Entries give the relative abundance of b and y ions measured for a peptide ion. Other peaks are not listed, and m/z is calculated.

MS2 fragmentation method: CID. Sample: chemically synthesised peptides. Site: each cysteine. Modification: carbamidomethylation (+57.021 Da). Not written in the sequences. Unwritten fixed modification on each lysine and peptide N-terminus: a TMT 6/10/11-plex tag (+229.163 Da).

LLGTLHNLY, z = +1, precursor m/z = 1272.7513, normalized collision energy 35
456.338 <4> "b2" | 513.360 <6> "b3" | 546.267 <2> "y4" | 614.407 <20> "b4"
659.351 <1> "y5" | 727.492 <34> "b5" | 760.399 <1> "y6" | 817.420 <7> "y7"
864.550 <33> "b6" | 930.504 <13> "y8" | 978.593 <69> "b7" | 1091.677 <100> "b8"

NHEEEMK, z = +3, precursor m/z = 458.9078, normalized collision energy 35
241.140 <16> "b2²⁺" | 254.162 <3> "y2²⁺" | 305.661 <39> "b3²⁺" | 318.683 <1> "y3²⁺"
344.213 <8> "b1" | 370.182 <76> "b4²⁺" | 376.276 <59> "y1" | 383.204 <2> "y4²⁺"
434.704 <100> "b5²⁺" | 447.726 <20> "y5²⁺" | 481.272 <35> "b2" | 500.224 <10> "b6²⁺"
507.316 <48> "y2" | 516.255 <2> "y6²⁺" | 610.315 <12> "b3" | 636.359 <38> "y3"
739.357 <3> "b4" | 765.401 <19> "y4" | 868.400 <2> "b5"

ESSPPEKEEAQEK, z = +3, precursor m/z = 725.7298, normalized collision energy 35
352.711 <2> "y4²⁺" | 359.213 <19> "b1" | 376.276 <25> "y1" | 417.232 <1> "y5²⁺"
446.245 <17> "b2" | 481.753 <2> "y6²⁺" | 505.318 <22> "y2" | 533.277 <28> "b3"
607.345 <28> "b7²⁺" | 630.330 <8> "b4" | 633.377 <15> "y3" | 660.382 <59> "y7²⁺"
671.866 <39> "b8²⁺" | 704.414 <59> "y4" | 736.388 <34> "b9²⁺" | 771.906 <15> "b10²⁺"
773.430 <19> "y9²⁺" | 821.956 <100> "y10²⁺" | 833.457 <15> "y5" | 835.935 <27> "b11²⁺"
856.425 <21> "b6" | 865.472 <33> "y11²⁺" | 900.457 <43> "b12²⁺" | 908.988 <57> "y12²⁺"
962.499 <9> "y6" | 1319.757 <3> "y7" | 1642.905 <2> "y10" | 1670.864 <1> "b11"

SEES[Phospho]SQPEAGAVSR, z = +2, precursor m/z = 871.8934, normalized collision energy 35
262.151 <2> "y2" | 317.202 <3> "b1" | 345.182 <1> "y7²⁺" | 361.219 <3> "y3"
432.257 <3> "y4" | 446.245 <14> "b2" | 489.278 <11> "y5" | 560.315 <31> "y6"
575.287 <20> "b3" | 689.358 <3> "y7" | 713.796 <3> "y13²⁺" | 742.286 <2> "b4"
786.410 <100> "y8" | 829.318 <6> "b5" | 914.469 <10> "y9" | 957.376 <34> "b6"
1001.501 <45> "y10" | 1054.429 <1> "b7" | 1168.499 <9> "y11" | 1183.472 <12> "b8"
1254.509 <5> "b9" | 1297.542 <1> "y12" | 1311.530 <2> "b10" | 1382.567 <3> "b11"
1481.636 <4> "b12" | 1568.668 <1> "b13"

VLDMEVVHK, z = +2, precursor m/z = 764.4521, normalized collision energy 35
329.239 <21> "b1" | 356.239 <1> "y4²⁺" | 376.276 <41> "y1" | 442.323 <13> "b2"
486.281 <2> "y6²⁺" | 513.335 <54> "y2" | 543.794 <2> "y7²⁺" | 557.350 <100> "b3"
576.818 <1> "b8²⁺" | 600.336 <3> "y8²⁺" | 612.403 <33> "y3" | 688.390 <12> "b4"
711.471 <26> "y4" | 817.433 <41> "b5" | 840.514 <12> "y5" | 916.501 <44> "b6"
971.555 <86> "y6" | 1015.570 <55> "b7" | 1086.582 <21> "y7" | 1152.628 <18> "b8"
1199.666 <28> "y8"

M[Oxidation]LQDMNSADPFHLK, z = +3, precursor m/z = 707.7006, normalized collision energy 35
313.713 <64> "y3²⁺" | 376.276 <73> "y1" | 377.206 <18> "b1" | 435.774 <100> "y5²⁺"
489.360 <91> "y2" | 490.290 <27> "b2" | 493.287 <18> "y6²⁺" | 618.348 <9> "b3"
626.419 <55> "y3" | 694.863 <27> "y10²⁺" | 733.375 <18> "b4" | 773.487 <18> "y4"
816.871 <36> "b12²⁺" | 864.416 <18> "b5" | 870.540 <45> "y5" | 872.948 <9> "y13²⁺"
873.413 <27> "b13²⁺" | 985.567 <18> "y6" | 1251.555 <64> "b9"